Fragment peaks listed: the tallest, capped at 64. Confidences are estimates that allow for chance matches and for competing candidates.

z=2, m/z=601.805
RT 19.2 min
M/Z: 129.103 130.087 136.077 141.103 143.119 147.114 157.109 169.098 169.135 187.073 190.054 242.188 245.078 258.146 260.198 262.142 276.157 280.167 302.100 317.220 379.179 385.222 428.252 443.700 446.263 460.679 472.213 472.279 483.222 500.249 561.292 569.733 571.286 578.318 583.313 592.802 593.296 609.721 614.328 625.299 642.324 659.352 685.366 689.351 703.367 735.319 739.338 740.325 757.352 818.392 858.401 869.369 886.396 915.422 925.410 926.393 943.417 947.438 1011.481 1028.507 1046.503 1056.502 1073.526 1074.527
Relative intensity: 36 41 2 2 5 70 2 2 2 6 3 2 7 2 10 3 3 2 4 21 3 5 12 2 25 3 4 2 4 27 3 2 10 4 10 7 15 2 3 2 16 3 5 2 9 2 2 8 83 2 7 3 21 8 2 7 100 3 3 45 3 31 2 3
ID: RVEDAADEGIK
Posterior probability: 99%
Elemental formula: C49H83N15O20 | Theoretical neutral mass: 1201.5939 Da | Intensity explained: 91% | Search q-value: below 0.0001 | Order taken from the database: none
Ions assigned: {"b9": 943.417, "b7": 757.352, "y1": 147.114, "a10": 1028.507, "y1-NH3": 130.087, "y1-H2O": 129.103, "b10": 1056.502, "b4": 500.249, "y4": 446.263, "b8": 886.396, "y3": 317.220, "b6": 642.324, "prec-NH3++": 593.296, "y4-H2O": 428.252, "y2": 260.198, "b5": 571.286, "y7": 703.367, "b7-NH3": 740.325, "a9": 915.422, "prec-H2O++": 592.802, "a8": 858.401, "b9-NH3": 926.393, "internal ED": 245.078, "internal DA": 187.073, "b3": 385.222, "internal DEG": 302.100, "b9++": 472.213, "b4-NH3": 483.222, "b8-NH3": 869.369, "y9": 947.438, "y10": 1046.503, "b7++": 379.179, "a6": 614.328, "y5": 561.292, "b6-NH3": 625.299, "y8": 818.392, "b8++": 443.700, "y2-H2O": 242.188, "b9-H2O": 925.410, "b7-H2O": 739.338}

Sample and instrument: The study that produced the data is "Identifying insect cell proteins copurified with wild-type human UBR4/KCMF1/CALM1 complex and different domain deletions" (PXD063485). The biological material was derived from Trichoplusia ni. Protease used: trypsin. Spectra from Orbitrap Exploris 480, fragmentation method HCD.